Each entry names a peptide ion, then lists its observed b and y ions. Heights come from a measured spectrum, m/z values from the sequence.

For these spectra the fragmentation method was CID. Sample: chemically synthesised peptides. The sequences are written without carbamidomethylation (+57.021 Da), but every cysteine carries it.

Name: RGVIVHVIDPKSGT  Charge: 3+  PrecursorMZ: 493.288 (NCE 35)
213.645 ... 0.01 b4²⁺
313.198 ... 0.03 b3
331.708 ... 1.00 b6²⁺
381.243 ... 0.52 b7²⁺
392.214 ... 0.02 y4
408.727 ... 0.03 y8²⁺
426.282 ... 0.04 b4
437.785 ... 0.07 b8²⁺
477.256 ... 0.04 y9²⁺
525.351 ... 0.46 b5
526.790 ... 0.02 y10²⁺
543.825 ... 0.02 b10²⁺
604.294 ... 0.08 y6
607.872 ... 0.04 b11²⁺
662.410 ... 0.19 b6
679.899 ... 0.11 b13²⁺
717.378 ... 0.20 y7
761.478 ... 0.02 b7
816.446 ... 0.08 y8
989.589 ... 0.03 b9

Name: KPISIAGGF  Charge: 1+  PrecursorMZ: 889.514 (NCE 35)
280.129 ... 0.06 y3
339.239 ... 0.25 b3
351.166 ... 0.12 y4
426.271 ... 0.15 b4
464.250 ... 0.10 y5
539.355 ... 0.77 b5
551.282 ... 0.23 y6
610.392 ... 1.00 b6
664.366 ... 0.21 y7
667.414 ... 0.61 b7
724.435 ... 0.84 b8
761.419 ... 0.43 y8

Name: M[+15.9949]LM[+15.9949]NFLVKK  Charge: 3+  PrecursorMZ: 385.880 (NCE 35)
147.113 ... 0.05 y1
187.642 ... 0.03 y3²⁺
244.184 ... 0.07 y4²⁺
261.127 ... 0.07 b2
275.208 ... 0.04 y2
317.718 ... 0.06 y5²⁺
374.276 ... 0.80 y3
408.162 ... 0.04 b3
448.257 ... 1.00 y7²⁺
487.360 ... 0.28 y4
505.264 ... 0.43 b8²⁺
522.205 ... 0.19 b4
634.429 ... 0.01 y5
669.273 ... 0.17 b5
782.358 ... 0.01 b6

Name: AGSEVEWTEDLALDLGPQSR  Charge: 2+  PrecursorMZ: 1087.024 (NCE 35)
390.210 ... 0.04 y3
444.209 ... 0.02 b5
487.262 ... 0.33 y4
544.284 ... 0.88 y5
573.251 ... 0.07 b6
657.368 ... 0.62 y6
707.862 ... 0.05 y13²⁺
759.331 ... 0.13 b7
772.395 ... 1.00 y7
800.902 ... 0.02 y14²⁺
860.378 ... 0.07 b8
865.423 ... 0.06 y15²⁺
885.479 ... 0.80 y8
956.516 ... 0.66 y9
979.479 ... 0.06 y17²⁺
989.421 ... 0.08 b9
1022.995 ... 0.08 y18²⁺
1051.505 ... 0.05 y19²⁺
1069.600 ... 0.49 y10
1104.448 ... 0.06 b10
1184.627 ... 0.27 y11
1217.532 ... 0.32 b11
1288.569 ... 0.54 b12
1313.670 ... 0.23 y12
1401.653 ... 0.38 b13
1414.717 ... 0.42 y13
1516.680 ... 0.32 b14
1600.797 ... 0.24 y14
1629.764 ... 0.33 b15
1686.786 ... 0.24 b16
1729.839 ... 0.17 y15
1911.897 ... 0.04 b18
1998.929 ... 0.02 b19

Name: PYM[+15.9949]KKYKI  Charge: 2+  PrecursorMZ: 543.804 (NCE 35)
260.197 ... 0.05 y2
261.123 ... 0.08 b2
276.181 ... 0.01 y4²⁺
408.159 ... 0.07 b3
414.210 ... 0.05 b6²⁺
423.260 ... 0.05 y3
478.257 ... 1.00 b7²⁺
495.278 ... 0.14 y7²⁺
536.254 ... 0.05 b4
551.355 ... 0.03 y4
664.349 ... 0.04 b5
679.450 ... 0.07 y5
826.486 ... 0.13 y6
827.412 ... 0.08 b6
989.549 ... 0.02 y7